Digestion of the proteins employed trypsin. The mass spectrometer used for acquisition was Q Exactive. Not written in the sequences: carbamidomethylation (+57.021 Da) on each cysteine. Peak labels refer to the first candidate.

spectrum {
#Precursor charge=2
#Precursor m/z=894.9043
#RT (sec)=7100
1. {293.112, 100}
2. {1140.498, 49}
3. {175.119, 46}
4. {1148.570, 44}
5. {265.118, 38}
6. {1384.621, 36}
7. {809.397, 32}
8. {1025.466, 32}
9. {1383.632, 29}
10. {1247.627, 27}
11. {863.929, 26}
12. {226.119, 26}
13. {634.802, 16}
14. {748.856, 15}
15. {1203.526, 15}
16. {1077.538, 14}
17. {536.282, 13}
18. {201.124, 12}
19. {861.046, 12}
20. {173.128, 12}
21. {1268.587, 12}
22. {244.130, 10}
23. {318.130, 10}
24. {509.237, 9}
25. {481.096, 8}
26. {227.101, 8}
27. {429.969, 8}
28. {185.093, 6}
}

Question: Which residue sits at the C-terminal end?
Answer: R, that is, arginine.

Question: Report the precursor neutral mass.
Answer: It comes to 1787.794 Da, via (m/z − 1.00728) × 2.

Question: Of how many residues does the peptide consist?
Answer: It has 14 residues.

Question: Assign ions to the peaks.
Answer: 293.112: b2 | 1140.498: y9 | 175.119: y1 | 265.118: a2 | 809.397: y6 | 1025.466: y8 | 1383.632: y11 | 634.802: y10++ | 748.856: y12++ | 536.282: y4 | 1268.587: y10 | 244.130: int DK

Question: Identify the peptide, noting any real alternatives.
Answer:
  YEIDKDTDCLFVDR (confidence 0.99)

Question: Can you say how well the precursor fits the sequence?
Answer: Compared with the calculated m/z (894.9091), the error amounts to -5.3 ppm.

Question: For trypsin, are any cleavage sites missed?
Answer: The missed-cleavage count is 1, with no cut after K5.

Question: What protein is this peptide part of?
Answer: Inorganic pyrophosphatase (ppa, Q9HWZ6), residues 31 to 44.